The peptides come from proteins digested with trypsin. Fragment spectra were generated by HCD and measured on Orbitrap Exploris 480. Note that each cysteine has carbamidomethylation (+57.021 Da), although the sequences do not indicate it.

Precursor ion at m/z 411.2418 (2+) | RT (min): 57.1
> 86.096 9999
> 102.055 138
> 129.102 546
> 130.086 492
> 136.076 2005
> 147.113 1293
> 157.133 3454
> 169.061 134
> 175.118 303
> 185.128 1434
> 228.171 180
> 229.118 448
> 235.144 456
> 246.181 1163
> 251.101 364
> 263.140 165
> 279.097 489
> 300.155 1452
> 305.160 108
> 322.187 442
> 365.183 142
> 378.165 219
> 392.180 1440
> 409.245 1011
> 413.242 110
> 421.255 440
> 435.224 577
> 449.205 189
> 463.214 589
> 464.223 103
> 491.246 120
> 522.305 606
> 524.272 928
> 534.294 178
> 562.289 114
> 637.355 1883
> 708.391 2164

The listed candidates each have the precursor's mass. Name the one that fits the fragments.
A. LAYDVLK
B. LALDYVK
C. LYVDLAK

LALDYVK (B). The b and y ion matches total 6 for A, 8 for B and 3 for C.

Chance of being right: 0.99
Identified fragments: 86.096 -> Imm-L/I, 157.133 -> a_2, 708.391 -> y_6, 136.076 -> Imm-Y, 637.355 -> y_5, 300.155 -> int ALD, 392.180 -> int LDY, 185.128 -> b_2, 147.113 -> y_1, 246.181 -> y_2, 409.245 -> y_3, 524.272 -> y_4, 129.102 -> y_1-H2O, 130.086 -> y_1-NH3, 279.097 -> int DY, 235.144 -> int YV-CO, 229.118 -> int LD, 251.101 -> int DY-CO, 378.165 -> int DYV, 228.171 -> y_2-H2O, 263.140 -> int YV, 413.242 -> b_4